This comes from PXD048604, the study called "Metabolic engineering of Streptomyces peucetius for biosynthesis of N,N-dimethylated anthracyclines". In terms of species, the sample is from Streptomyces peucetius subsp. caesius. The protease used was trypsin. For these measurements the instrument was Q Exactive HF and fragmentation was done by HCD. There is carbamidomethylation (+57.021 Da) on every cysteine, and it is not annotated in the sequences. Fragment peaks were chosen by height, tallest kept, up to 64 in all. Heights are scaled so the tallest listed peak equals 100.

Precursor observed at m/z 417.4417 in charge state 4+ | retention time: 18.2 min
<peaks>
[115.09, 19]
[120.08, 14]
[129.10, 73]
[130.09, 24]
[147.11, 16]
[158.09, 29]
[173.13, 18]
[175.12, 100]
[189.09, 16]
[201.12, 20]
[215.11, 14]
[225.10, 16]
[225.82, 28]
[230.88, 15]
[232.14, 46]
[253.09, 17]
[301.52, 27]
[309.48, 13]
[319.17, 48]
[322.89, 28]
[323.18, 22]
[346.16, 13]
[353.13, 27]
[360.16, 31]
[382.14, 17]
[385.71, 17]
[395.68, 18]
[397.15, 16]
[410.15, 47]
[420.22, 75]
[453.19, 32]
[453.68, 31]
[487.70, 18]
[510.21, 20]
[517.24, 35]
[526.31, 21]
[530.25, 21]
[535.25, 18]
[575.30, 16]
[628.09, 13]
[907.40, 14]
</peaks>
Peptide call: LSHDEHADNLDTSGR (99%)
Theoretical neutral mass: 1665.7343 Da
Error: +2.0 ppm
Bonds covered: 10 of 14
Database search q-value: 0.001
Observed mass: 1665.738 Da
Peptide ends: one end was not made by the enzyme
Annotation: y1 (175.12), y4 (420.22), y3 (319.17), y2 (232.14), y5-H2O (517.24), b8^2 (453.19), b6^2 (360.16), y1-NH3 (158.09), b9^2 (510.21), b2 (201.12), b7^2 (395.68), a2 (173.13), y5 (535.25), internal HDE (382.14), internal HD (253.09), internal SH (225.10), internal TS (189.09), y2-NH3 (215.11)